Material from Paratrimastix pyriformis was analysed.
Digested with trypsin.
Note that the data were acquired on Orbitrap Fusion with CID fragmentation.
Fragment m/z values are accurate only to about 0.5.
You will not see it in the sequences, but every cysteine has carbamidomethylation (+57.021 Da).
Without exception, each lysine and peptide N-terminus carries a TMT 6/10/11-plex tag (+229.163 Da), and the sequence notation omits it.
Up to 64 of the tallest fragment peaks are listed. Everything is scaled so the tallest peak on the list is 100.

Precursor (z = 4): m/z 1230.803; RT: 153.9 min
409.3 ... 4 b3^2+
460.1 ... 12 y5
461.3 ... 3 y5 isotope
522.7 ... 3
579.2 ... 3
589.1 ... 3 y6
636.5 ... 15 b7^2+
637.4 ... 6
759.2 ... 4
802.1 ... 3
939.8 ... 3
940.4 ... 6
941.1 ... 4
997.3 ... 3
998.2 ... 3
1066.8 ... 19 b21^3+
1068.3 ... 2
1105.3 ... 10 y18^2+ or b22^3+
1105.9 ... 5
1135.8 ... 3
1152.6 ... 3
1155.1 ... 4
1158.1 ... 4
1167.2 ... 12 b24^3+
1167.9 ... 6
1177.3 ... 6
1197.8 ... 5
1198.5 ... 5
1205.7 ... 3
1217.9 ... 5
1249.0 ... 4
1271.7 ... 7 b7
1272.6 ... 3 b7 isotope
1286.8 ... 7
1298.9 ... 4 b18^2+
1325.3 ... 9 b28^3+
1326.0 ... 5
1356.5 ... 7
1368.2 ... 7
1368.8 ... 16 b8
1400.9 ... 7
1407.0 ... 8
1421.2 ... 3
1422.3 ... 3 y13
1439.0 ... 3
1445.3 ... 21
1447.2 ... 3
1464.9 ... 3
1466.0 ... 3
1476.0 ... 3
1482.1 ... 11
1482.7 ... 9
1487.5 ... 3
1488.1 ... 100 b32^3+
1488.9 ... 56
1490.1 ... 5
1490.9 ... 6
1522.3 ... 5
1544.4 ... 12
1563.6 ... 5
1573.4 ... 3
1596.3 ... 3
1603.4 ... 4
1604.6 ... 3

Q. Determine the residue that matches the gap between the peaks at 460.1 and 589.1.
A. Between the peaks lies a gap of 129.0, matching glutamate (E), for which the residue mass is 129.0.

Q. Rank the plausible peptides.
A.
  KTELILDPFSLYNEDDEDDEKDGEDEDDEDDEPAGTD (99%)